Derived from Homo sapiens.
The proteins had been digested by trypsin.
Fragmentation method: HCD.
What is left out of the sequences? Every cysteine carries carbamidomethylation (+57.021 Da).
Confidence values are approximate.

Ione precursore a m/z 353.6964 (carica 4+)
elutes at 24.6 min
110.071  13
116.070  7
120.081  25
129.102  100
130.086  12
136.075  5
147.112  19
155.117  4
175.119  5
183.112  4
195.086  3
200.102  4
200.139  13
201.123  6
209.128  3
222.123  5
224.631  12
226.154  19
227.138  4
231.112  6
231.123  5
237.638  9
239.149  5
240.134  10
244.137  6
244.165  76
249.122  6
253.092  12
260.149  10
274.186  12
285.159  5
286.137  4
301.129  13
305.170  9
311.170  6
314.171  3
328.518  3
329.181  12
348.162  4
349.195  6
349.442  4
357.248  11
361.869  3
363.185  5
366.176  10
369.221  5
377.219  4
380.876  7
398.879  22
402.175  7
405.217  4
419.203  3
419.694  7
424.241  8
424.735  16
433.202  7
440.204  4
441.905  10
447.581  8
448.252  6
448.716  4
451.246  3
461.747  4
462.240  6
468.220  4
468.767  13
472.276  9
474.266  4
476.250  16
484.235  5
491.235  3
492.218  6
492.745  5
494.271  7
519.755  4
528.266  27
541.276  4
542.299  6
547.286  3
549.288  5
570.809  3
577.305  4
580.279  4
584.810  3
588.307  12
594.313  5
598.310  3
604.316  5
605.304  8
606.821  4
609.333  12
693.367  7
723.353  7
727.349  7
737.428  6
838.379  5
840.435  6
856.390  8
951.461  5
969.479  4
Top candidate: AKEFAQKHDIPK (confidence 99%)
Monoisotopic mass: 1410.7619 Da
Bonds covered: 11 of 11
Organism: Homo sapiens
Observed mass: 1410.756 Da
Fragment annotation: 147.112 [y1]; 244.165 [y2]; 357.248 [y3]; 472.276 [y4]; 609.333 [y5]; 305.170 [y5^2]; 737.428 [y6]; 369.221 [y6^2]; 468.767 [y8^2]; 542.299 [y9^2]; 361.869 [y9^3]; 606.821 [y10^2]; 447.581 [y11^3]; 200.139 [b2]; 329.181 [b3]; 476.250 [b4]; 547.286 [b5]; 314.171 [b8^3]; 528.266 [b9^2]; 584.810 [b10^2]; 129.102 [y1-18]; 130.086 [y1-17]; 226.154 [y2-18]; 227.138 [y2-17]; 424.241 [y7-18^2]; 424.735 [y7-17^2]; 598.310 [y10-17^2]; 183.112 [b2-17]; 311.170 [b3-18]; 461.747 [b8-18^2]; 462.240 [b8-17^2]; 519.755 [b9-17^2]; 448.252 [a4]; 349.195 [precursor-18^4]; 349.442 [precursor-17^4]; 200.102 [internal AQ]; 253.092 [internal HD]; 366.176 [internal HDI]; 494.271 [internal KHDI]; 110.071 [immonium H]; 120.081 [immonium F]